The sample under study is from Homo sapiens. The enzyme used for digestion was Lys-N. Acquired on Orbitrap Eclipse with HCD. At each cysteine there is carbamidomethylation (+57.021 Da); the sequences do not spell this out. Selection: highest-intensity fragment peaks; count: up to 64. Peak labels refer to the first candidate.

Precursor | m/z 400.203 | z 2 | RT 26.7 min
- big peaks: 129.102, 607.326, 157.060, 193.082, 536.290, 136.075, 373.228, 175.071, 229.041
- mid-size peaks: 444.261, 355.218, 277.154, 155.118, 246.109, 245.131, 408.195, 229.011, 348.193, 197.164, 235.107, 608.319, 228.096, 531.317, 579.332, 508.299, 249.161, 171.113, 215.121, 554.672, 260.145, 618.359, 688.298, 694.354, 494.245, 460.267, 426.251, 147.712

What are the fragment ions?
[(193.082, "y2"), (260.145, "b2"), (373.228, "b3"), (536.290, "b4"), (607.326, "b5"), (694.354, "b6"), (175.071, "y2-H2O"), (246.109, "y3-H2O"), (355.218, "b3-H2O"), (508.299, "a4"), (579.332, "a5"), (235.107, "int YA"), (245.131, "int MI"), (249.161, "int IY-CO"), (277.154, "int IY"), (348.193, "int IYA"), (408.195, "int MIY"), (136.075, "immonium Y")]

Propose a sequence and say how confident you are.
KMIYASS
Estimated confidence: 98%
Competing matches: none found

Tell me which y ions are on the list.
y2.

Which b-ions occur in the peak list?
b2, b3, b4, b5 and b6.

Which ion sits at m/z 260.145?
For m/z 260.145, the assignment is b2: the first 2 residues (KM), charge 1+.